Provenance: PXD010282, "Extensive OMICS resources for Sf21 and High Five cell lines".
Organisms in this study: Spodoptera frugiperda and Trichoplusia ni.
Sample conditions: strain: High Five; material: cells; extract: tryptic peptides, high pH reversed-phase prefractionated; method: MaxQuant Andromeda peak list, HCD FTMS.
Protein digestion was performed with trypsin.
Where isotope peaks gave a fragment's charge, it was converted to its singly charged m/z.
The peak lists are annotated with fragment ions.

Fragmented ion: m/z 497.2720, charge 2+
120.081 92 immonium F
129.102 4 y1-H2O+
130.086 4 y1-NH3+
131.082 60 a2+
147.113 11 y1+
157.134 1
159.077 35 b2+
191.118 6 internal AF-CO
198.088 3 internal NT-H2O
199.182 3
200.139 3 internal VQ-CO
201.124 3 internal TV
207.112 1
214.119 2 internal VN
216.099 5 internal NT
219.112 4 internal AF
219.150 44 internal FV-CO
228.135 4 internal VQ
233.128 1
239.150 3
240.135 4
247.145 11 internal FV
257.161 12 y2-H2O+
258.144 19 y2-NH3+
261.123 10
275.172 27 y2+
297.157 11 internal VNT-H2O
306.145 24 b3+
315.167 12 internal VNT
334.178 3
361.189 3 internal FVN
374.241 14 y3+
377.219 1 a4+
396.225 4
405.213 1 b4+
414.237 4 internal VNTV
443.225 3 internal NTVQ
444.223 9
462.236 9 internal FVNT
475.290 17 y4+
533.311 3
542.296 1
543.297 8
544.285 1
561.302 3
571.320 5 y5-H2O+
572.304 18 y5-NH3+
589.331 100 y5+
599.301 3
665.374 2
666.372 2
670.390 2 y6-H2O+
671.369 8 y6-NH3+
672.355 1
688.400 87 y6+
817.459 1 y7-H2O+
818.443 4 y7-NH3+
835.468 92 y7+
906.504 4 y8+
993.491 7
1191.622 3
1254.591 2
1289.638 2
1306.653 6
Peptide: SAFVNTVQK [0.99]
Mass error: +0.4 ppm
Matched intensity: 90%
Cleavages seen: 8 of 8
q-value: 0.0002
Precursor neutral mass: 992.529 Da
Order taken from the database: none